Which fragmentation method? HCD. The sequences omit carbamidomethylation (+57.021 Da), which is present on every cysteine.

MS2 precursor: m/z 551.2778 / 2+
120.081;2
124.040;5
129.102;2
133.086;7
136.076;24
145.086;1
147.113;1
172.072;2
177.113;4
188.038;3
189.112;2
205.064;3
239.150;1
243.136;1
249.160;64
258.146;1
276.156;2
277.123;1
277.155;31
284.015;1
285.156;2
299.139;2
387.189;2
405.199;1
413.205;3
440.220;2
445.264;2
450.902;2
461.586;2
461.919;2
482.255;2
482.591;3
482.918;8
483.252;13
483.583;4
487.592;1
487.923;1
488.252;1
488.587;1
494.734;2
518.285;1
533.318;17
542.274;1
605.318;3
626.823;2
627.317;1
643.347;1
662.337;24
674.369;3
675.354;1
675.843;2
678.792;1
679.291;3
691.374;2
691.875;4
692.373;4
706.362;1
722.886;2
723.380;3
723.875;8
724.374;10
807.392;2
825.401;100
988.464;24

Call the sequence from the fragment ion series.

The precursor ion at m/z 551.2778 carries charge 2+, so its neutral mass is 1100.541 Da.

y ladder, read from the C-terminal end, beginning with water plus a proton (19.018):
y1 147.113: +128.095 = K
y2 276.156: +129.043 = E
y3 405.199: +129.043 = E
y4 518.285: +113.086 = L/I
y5 605.318: +87.033 = S
y6 662.337: +57.019 = G
y7 825.401: +163.064 = Y
y8 988.464: +163.063 = Y
Taking the last y ion from MH+ leaves 113.08 = L/I

b ions read from the N-terminal end; the starting point is a proton (1.007):
b2 277.155: +276.148 = maybe L/I + Y; order not shown
b3 440.220: +163.065 = Y

We match the spectrum to IYYGSLEEK, calculated mass 1100.539 Da. Note that the steps do not separate L from I.

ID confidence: almost certain, 99%
Ion assignments: y1 = 147.11; y2 = 276.16; y3 = 405.20; y4 = 518.29; y5 = 605.32; y6 = 662.34; y7 = 825.40; y7++ = 413.21; y8 = 988.46; y8++ = 494.73; b2 = 277.16; b3 = 440.22; y1-H2O = 129.10; y2-H2O = 258.15; y3-H2O = 387.19; y7-H2O = 807.39; a2 = 249.16; parent-H2O++ = 542.27; int(LE) = 243.14; imm(Y) = 136.08